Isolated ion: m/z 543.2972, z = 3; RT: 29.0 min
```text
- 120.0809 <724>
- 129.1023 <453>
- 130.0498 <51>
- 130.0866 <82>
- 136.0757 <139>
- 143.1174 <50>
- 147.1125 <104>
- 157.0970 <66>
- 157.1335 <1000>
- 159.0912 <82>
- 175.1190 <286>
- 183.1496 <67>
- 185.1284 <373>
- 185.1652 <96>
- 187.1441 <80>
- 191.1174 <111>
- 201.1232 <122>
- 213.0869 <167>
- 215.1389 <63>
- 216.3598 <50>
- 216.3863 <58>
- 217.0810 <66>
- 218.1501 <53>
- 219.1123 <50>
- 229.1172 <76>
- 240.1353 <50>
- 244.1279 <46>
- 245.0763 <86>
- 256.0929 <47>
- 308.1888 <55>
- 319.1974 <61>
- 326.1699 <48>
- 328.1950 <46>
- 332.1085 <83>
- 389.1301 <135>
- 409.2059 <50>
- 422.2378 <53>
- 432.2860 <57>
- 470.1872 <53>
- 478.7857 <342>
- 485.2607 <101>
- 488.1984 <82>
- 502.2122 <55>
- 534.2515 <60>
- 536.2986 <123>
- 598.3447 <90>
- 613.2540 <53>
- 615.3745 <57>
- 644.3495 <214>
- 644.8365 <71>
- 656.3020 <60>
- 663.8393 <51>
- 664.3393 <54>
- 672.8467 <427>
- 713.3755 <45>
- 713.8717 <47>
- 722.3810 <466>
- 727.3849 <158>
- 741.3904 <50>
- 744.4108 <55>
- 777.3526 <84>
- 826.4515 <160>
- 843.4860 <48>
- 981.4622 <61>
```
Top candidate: AIVGSEDIVEINGRR
ID confidence: 99%
PTMs: none; Formula: C68H118N22O24; Error: +0.5 ppm; Share of listed intensity explained: 61%; Cleavages seen: 8 of 14; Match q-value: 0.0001; Protein match: Septin (AA0117_g6358, A0A177DB32); Protein positions: 222-236; Neutral mass: 1626.870 Da; Cleavage: one end was not made by the enzyme
Assignments:
| m/z | ion |
|---|---|
| 129.1023 | internal-VG-CO |
| 157.0970 | internal-VG |
| 157.1335 | a2 |
| 175.1190 | y1 |
| 185.1284 | b2 |
| 201.1232 | internal-DI-CO |
| 217.0810 | internal-SE |
| 229.1172 | internal-DI |
| 244.1279 | internal-VGS |
| 245.0763 | internal-ED |
| 308.1888 | y5^2 |
| 332.1085 | internal-SED |
| 389.1301 | internal-GSED |
| 478.7857 | y8^2 |
| 485.2607 | y4-NH3 |
| 536.2986 | y9^2 |
| 598.3447 | y5-NH3 |
| 615.3745 | y5 |
| 663.8393 | y12-H2O^2 |
| 664.3393 | y12-NH3^2 |
| 672.8467 | y12^2 |
| 713.3755 | y13-H2O^2 |
| 713.8717 | y13-NH3^2 |
| 722.3810 | y13^2 |
| 727.3849 | b14^2 |
| 744.4108 | y6 |
| 826.4515 | y7-NH3 |
| 843.4860 | y7 |

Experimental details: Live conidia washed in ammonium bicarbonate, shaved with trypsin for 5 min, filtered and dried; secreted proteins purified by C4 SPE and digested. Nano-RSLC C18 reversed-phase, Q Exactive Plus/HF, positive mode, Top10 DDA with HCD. Sample details: organism: Alternaria alternata; material: resting conidia. Proteolysis: trypsin.